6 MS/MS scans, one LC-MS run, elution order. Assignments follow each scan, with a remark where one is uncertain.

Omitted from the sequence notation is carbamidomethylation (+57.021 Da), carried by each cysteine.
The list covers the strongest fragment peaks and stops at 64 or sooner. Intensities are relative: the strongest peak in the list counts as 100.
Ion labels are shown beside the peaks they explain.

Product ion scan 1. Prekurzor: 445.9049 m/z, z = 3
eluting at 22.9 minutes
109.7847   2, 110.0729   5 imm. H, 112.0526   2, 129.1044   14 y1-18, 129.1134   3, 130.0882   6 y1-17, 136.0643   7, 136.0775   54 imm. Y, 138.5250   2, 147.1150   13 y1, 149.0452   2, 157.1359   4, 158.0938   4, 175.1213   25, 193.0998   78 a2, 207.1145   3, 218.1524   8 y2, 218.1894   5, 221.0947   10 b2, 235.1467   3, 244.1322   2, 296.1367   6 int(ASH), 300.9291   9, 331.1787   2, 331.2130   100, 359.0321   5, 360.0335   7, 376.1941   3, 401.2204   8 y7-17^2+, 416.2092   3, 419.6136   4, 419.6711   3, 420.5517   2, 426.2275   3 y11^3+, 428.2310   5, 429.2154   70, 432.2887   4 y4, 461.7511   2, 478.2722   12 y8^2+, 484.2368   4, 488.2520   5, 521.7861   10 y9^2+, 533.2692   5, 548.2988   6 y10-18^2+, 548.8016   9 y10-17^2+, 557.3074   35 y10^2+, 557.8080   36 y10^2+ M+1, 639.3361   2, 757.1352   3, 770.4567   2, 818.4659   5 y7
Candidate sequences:
1. GYASHEKETLAK picked at isotope +2 (very strong)
Bond coverage: 8 of 11
Protein: LemA family protein (CKN69_08960, A0A2R7ZW57)
Observed mass: 1334.693 Da (M+2 peak)

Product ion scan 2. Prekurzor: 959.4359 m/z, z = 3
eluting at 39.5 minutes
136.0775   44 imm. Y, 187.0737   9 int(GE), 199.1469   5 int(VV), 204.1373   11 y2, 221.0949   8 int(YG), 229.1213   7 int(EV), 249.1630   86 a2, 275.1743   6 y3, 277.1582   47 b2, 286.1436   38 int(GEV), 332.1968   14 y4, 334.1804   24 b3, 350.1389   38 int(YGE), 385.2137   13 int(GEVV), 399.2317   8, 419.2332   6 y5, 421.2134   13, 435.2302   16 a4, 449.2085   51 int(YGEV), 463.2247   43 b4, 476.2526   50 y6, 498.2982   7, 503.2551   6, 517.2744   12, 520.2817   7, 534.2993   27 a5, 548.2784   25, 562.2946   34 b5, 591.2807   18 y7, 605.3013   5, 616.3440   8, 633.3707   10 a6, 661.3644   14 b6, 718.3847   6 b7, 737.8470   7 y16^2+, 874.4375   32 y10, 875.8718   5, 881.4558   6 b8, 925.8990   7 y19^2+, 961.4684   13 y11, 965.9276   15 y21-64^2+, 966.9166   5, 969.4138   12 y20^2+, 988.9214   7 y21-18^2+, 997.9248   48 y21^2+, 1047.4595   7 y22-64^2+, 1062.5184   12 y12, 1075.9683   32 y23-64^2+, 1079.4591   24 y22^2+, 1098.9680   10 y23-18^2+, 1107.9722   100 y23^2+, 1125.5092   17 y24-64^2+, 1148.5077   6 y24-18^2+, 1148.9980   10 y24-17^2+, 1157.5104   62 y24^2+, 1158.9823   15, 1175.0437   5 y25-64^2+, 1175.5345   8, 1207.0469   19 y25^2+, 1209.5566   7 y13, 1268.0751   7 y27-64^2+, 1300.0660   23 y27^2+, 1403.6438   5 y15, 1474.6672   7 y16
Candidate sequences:
1. IYGEVVGYGSTCDAGHM(+15.99)TSPSVDGSGAGK picked at isotope +1 (very strong)
Bond coverage: 21 of 28
Protein: 3-oxoacyl-[acyl-carrier-protein] synthase 2 (fabF, A0A2R7ZZI3)
Observed mass: 2875.286 Da (M+1 peak)

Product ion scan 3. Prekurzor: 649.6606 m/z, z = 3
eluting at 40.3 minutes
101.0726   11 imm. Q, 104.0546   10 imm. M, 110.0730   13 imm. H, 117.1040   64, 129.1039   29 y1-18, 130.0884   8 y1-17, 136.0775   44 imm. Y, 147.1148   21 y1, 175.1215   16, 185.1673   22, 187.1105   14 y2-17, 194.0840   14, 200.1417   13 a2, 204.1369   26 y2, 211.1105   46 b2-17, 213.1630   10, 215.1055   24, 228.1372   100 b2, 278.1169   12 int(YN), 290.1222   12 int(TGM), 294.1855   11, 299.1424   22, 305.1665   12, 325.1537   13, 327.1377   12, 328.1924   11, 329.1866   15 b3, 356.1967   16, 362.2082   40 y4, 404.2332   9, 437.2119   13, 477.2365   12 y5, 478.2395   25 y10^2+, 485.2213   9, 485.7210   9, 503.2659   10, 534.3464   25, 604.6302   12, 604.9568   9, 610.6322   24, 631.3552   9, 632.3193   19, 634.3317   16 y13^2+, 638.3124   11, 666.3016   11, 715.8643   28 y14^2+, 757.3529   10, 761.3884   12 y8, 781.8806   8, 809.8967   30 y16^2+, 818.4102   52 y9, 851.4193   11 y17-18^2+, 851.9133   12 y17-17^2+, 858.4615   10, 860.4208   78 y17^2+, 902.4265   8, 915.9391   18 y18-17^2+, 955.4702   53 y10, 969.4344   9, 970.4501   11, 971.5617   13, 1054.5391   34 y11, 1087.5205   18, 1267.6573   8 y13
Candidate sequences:
1. VQTGMYNVVHGGNLN(+0.98)GTGK (very strong)
Bond coverage: 12 of 18
Protein: Penicillin-binding protein (CKN69_12300, A0A7Z8CXM4)
Observed mass: 1945.960 Da

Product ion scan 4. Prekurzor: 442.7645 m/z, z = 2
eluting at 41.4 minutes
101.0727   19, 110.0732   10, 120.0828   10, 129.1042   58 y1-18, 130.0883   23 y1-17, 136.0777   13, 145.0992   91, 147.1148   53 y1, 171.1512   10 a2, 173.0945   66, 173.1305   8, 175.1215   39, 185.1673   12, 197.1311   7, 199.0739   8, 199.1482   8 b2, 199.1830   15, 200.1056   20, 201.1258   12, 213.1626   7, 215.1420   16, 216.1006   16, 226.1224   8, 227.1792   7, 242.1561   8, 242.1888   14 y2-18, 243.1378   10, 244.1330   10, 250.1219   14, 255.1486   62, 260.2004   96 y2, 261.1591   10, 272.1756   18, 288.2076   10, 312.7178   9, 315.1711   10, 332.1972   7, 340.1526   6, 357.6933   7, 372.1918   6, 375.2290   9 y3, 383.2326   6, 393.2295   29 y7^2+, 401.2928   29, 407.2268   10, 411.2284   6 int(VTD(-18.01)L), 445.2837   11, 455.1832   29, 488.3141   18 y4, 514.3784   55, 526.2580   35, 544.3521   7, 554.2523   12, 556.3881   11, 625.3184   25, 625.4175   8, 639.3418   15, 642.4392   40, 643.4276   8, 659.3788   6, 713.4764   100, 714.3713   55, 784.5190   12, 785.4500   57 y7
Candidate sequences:
1. VVTD(-18.01)LDLK (weak)
2. VVT(-18.01)DLDLK (weak)
Observed mass: 883.514 Da

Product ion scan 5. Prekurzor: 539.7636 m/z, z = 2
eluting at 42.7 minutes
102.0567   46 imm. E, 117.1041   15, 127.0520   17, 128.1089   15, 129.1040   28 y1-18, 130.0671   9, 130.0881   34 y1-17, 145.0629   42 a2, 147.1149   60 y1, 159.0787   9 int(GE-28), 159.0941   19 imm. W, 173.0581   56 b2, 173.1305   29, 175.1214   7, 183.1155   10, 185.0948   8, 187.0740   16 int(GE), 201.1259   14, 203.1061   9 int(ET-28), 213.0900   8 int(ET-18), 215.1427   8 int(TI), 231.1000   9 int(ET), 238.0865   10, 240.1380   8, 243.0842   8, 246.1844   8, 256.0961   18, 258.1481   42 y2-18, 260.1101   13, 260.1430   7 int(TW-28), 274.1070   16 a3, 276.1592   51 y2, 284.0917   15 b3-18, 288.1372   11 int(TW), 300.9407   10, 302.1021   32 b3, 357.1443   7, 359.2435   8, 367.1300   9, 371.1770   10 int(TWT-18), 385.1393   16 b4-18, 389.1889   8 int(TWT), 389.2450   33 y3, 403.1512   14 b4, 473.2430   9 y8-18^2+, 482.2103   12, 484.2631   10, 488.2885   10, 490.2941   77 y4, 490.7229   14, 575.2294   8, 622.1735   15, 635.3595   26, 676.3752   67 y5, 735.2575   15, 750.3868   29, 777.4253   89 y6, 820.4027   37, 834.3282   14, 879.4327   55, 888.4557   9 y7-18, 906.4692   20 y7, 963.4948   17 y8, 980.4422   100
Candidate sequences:
1. N(+0.98)GETWTIEK (very strong)
Bond coverage: 8 of 8
Protein: Uncharacterized protein (CKN69_10410, A0A2R8A0H0)
Observed mass: 1077.513 Da

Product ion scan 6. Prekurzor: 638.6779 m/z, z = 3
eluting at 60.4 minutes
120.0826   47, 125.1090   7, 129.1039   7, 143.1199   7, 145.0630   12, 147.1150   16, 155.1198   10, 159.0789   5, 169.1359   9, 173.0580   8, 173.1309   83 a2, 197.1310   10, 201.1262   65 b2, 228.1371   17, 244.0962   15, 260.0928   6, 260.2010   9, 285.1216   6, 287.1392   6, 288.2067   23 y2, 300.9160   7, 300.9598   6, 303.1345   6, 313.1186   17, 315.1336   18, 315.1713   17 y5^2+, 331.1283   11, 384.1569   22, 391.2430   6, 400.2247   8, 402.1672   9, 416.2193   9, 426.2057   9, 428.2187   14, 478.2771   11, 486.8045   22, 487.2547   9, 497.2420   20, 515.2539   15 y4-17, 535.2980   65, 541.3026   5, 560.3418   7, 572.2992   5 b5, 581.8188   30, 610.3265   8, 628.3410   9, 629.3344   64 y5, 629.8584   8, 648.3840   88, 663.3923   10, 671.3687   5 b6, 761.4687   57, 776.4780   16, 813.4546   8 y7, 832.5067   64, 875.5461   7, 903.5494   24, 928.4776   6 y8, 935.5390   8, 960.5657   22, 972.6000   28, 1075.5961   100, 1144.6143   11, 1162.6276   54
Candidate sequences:
1. TVEELVSNLDAIPEDIR picked at isotope +1 (moderate)
2. TIEDLVSNLDAIPEDIR picked at isotope +1 (very weak)
Observed mass: 1913.012 Da (M+1 peak)

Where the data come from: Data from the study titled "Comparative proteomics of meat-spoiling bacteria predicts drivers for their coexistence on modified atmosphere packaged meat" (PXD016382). Sample conditions: material: bacterial cells; medium: meat simulation medium; time: exponential growth phase. Protein cleavage by trypsin. Spectra were acquired by HCD fragmentation; the instrument was Q Exactive HF-X.